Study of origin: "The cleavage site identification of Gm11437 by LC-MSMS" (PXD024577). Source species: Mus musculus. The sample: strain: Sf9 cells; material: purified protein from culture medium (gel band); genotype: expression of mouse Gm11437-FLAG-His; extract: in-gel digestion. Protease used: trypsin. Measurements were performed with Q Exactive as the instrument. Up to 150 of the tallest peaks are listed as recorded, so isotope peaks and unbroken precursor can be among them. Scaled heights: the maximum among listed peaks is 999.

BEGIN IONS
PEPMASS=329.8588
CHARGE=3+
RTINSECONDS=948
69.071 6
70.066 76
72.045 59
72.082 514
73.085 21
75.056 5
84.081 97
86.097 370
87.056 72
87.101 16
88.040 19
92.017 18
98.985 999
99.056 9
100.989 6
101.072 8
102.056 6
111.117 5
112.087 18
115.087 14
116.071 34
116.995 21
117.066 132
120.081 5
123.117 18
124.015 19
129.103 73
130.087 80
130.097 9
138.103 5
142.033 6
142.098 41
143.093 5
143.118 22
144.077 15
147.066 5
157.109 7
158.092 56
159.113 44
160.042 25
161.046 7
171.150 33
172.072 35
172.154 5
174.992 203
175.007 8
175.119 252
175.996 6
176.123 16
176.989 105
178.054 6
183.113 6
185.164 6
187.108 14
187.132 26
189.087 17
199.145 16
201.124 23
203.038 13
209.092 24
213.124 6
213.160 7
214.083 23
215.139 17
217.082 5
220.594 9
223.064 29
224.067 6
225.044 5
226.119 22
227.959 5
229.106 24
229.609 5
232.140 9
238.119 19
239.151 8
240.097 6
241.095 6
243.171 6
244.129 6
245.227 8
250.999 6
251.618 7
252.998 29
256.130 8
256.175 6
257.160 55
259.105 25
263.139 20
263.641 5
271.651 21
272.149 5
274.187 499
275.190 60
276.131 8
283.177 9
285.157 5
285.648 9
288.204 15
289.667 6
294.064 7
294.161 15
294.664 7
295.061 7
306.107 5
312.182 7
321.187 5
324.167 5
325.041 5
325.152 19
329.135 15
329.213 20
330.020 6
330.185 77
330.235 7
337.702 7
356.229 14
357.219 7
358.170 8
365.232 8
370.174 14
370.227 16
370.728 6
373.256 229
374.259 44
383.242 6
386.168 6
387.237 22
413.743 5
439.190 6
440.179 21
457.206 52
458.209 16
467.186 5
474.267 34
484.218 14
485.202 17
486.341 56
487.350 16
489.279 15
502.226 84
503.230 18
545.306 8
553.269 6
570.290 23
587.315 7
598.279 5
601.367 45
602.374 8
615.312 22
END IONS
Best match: (+57.02)-SNKDLVVR [75%]
Fragment ions:
72.082 → imm. V
73.085 → imm. V M+1
84.081 → imm. K-NH3
86.097 → imm. L/I
87.056 → imm. N
87.101 → imm. L/I M+1
88.040 → imm. D
112.087 → imm. R-NH3
117.066 → a1
157.109 → y1-H2O
158.092 → y1-NH3
171.150 → internal-VV-CO
172.154 → internal-VV-CO M+1
175.119 → y1
176.123 → y1 M+1
185.164 → internal-LV-CO
187.132 → y3++
199.145 → internal-VV
213.160 → internal-LV
241.095 → b2-H2O
244.129 → internal-KD
251.618 → b4++
256.175 → y2-H2O
257.160 → y2-NH3
259.105 → b2
274.187 → y2
275.190 → y2 M+1
356.229 → y3-NH3
358.170 → internal-NKD
365.232 → y6++
370.174 → b3-NH3
373.256 → y3
374.259 → y3 M+1
413.743 → y7-NH3++
484.218 → b4-H2O
485.202 → b4-NH3
486.341 → y4
502.226 → b4
503.230 → b4 M+1
587.315 → a5
598.279 → b5-NH3
601.367 → y5
602.374 → y5 M+1
615.312 → b5